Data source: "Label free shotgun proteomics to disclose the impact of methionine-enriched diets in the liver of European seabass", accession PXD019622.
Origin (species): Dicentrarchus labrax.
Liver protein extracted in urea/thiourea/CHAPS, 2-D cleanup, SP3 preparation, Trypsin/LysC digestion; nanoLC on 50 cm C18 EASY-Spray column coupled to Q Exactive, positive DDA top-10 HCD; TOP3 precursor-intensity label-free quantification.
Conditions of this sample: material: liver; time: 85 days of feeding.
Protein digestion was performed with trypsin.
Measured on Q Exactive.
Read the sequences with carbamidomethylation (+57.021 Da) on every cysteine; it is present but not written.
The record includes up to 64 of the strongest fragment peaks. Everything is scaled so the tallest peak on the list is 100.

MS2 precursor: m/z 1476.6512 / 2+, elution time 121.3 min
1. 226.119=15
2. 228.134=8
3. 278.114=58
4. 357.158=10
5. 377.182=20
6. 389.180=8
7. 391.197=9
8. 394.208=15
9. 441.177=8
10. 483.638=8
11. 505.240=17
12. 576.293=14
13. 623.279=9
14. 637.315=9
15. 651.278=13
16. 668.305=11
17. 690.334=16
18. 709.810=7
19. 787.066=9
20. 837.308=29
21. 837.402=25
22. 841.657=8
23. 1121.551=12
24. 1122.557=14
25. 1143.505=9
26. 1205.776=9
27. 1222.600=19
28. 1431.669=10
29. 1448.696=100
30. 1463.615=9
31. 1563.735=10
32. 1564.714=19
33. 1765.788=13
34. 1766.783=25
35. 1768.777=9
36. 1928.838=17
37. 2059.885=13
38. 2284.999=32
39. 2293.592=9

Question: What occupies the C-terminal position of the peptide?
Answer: Arginine (R).

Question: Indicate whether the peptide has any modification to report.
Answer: No, none to report.

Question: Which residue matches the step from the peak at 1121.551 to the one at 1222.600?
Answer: With a residue mass of 101.048, threonine (T) matches the gap of 101.049.

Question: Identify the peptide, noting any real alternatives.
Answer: YNVQYPQMYSDDPETGNIFNCIQR, probability 99%

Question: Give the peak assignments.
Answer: 226.119 int PQ | 228.134 int VQ | 278.114 b2 | 357.158 int PQM | 377.182 b3 | 389.180 int QYP | 391.197 int VQY | 505.240 b4 | 576.293 y4 | 651.278 b5-NH3 | 668.305 b5 | 690.334 y5 | 837.402 y6 | 1121.551 y9 | 1122.557 y9 isotope | 1222.600 y10 | 1431.669 y12-NH3 | 1448.696 y12 | 1563.735 y13 | 1765.788 y15 | 1766.783 y15 isotope | 1928.838 y16 | 2059.885 y17 | 2284.999 y19

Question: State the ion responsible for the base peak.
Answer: That's y12 at m/z 1448.696, in other words the last 12 residues (PETGNIFNCIQR), charge 1+.

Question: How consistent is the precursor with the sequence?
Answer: The deviation from the calculated m/z of 1476.6500 is +0.8 ppm.